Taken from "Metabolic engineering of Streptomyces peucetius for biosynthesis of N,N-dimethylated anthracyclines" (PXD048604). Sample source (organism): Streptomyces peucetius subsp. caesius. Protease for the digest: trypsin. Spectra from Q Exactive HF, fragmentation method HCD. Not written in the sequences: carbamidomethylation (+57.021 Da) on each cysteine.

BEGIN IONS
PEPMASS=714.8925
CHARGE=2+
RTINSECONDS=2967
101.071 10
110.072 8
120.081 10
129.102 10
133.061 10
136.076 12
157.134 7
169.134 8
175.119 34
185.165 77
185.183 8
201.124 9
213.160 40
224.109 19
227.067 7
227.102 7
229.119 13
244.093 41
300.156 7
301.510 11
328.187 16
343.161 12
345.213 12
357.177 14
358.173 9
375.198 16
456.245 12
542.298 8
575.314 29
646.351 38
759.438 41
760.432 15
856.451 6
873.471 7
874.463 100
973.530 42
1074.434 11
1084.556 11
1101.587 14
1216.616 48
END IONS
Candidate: VLDQVDLASIAER
P(correct): 99%
Lower-ranked matches: none
Mods: none | Formula: C61H105N17O22 | Calculated monoisotopic mass: 1427.7620 Da | Error: +5.9 ppm | Stretches of unproven order: V1-L2, S9-I10, A11-E12
Ions assigned: y8 at 874.463; a2 at 185.165; y11 at 1216.616; y9 at 973.530; DQ internal at 244.093; y7 at 759.438; b2 at 213.160; y6 at 646.351; y1 at 175.119; y5 at 575.314; b3 at 328.187; y3 at 375.198; LDQ internal at 357.177; y10 at 1101.587; LD internal at 229.119; b4 at 456.245; DQV internal at 343.161; y10-NH3 at 1084.556; imm Q at 101.071; y3-NH3 at 358.173; SI internal at 201.124; y10-H2O++ at 542.298; DLA internal at 300.156; y8-H2O at 856.451